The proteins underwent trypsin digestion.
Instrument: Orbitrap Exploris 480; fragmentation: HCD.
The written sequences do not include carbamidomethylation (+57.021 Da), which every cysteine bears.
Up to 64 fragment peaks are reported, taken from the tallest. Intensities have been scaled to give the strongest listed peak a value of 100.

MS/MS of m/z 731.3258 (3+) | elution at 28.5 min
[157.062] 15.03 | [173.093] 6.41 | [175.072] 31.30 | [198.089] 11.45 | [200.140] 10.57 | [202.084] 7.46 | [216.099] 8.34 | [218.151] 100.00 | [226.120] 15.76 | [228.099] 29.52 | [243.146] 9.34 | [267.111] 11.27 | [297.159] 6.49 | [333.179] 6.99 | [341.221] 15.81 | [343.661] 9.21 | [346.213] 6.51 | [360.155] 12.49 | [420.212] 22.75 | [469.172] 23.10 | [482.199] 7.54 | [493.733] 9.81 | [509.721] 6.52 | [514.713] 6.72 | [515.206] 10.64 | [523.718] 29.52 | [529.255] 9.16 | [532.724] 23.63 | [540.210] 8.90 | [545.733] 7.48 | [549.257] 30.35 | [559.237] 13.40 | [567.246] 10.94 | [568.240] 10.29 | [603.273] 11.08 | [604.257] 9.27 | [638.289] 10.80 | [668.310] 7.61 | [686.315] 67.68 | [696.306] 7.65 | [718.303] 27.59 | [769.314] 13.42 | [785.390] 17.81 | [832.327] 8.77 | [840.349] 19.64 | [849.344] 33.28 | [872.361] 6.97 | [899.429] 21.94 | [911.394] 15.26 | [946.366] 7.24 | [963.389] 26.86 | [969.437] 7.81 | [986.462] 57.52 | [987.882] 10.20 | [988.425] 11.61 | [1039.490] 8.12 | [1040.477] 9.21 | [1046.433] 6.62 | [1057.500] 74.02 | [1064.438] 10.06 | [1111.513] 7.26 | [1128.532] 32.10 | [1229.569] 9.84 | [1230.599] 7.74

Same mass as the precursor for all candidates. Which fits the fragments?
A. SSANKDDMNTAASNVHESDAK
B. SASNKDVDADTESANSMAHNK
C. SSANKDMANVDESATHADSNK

A, peptide SSANKDDMNTAASNVHESDAK. Matches (b and y ions) = 23 for A, 3 for B and 4 for C.

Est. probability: 99%
Assignments:
157.062,b2-18
173.093,internal TA
175.072,b2
198.089,internal NT-18
200.140,y2-18
202.084,internal SN
216.099,internal NT
218.151,y2
228.099,b3-18
243.146,internal NK
267.111,internal HE
333.179,y3
343.661,y6(2+)
360.155,b4
420.212,y4
469.172,internal HESD
482.199,b9(2+)
493.733,y9(2+)
523.718,b10-18(2+)
529.255,y10(2+)
532.724,b10(2+)
549.257,y5
559.237,b11-18(2+)
568.240,b11(2+)
603.273,b6
668.310,y6-18
686.315,y6
718.303,b7
785.390,y7
832.327,b8-17
849.344,b8
899.429,y8
946.366,b9-17
963.389,b9
969.437,y9-17
986.462,y9
1039.490,y10-18
1040.477,y10-17
1046.433,b10-18
1057.500,y10
1064.438,b10
1111.513,y11-17
1128.532,y11